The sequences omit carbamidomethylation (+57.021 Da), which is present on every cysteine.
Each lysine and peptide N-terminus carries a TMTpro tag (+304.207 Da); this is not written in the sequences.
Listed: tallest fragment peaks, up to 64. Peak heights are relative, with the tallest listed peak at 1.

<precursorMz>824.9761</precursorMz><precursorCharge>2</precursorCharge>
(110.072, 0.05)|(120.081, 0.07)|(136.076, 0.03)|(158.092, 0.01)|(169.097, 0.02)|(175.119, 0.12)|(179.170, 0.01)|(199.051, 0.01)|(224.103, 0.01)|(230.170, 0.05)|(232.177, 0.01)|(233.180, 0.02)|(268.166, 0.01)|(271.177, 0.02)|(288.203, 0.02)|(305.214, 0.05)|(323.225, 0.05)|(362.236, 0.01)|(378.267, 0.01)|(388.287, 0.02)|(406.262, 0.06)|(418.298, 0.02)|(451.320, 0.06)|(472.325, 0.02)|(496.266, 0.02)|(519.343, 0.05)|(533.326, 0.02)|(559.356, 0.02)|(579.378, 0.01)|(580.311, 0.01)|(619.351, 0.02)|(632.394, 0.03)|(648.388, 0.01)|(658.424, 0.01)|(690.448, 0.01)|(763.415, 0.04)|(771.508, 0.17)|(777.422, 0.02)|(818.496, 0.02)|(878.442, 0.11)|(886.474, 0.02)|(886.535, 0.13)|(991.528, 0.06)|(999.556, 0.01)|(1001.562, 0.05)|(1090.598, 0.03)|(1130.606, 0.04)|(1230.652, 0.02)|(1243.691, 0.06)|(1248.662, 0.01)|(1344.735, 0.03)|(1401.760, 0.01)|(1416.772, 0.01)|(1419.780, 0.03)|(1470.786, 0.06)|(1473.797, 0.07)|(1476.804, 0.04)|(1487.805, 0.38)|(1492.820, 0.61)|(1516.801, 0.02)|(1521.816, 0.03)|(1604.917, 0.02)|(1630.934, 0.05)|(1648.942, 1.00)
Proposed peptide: TIEDDLVSALIR
ID confidence: 0.99
Calculated monoisotopic mass: 1647.9368 Da; Error: +0.5 ppm; Source protein: Pseudouridylate synthase 1 homolog (PUS1, A0A9F2PMQ9); Precursor neutral mass: 1647.938 Da
Fragment assignments: 158.092: y1-NH3, 175.119: y1, 271.177: y2-NH3, 288.203: y2, 305.214: whole tag, 378.267: a1, 406.262: b1, 472.325: y4, 519.343: b2, 559.356: y5, 648.388: b3, 658.424: y6, 763.415: b4, 771.508: y7, 878.442: b5, 886.535: y8, 991.528: b6, 1001.562: y9, 1090.598: b7, 1130.606: y10, 1230.652: b9-H2O, 1243.691: y11, 1248.662: b9, 1648.942: precursor

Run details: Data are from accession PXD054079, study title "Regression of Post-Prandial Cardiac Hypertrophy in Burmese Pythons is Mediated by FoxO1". In terms of species, the sample is from Python bivittatus. Sample details: material: heart ventricle tissue; mixed: pooled feeding timepoints (TMT multiplex). Proteolysis was carried out with trypsin. Instrument used: Q Exactive HF-X. Peaks come from MaxQuant's processed lists, in which most multiply charged fragments are given as 1+.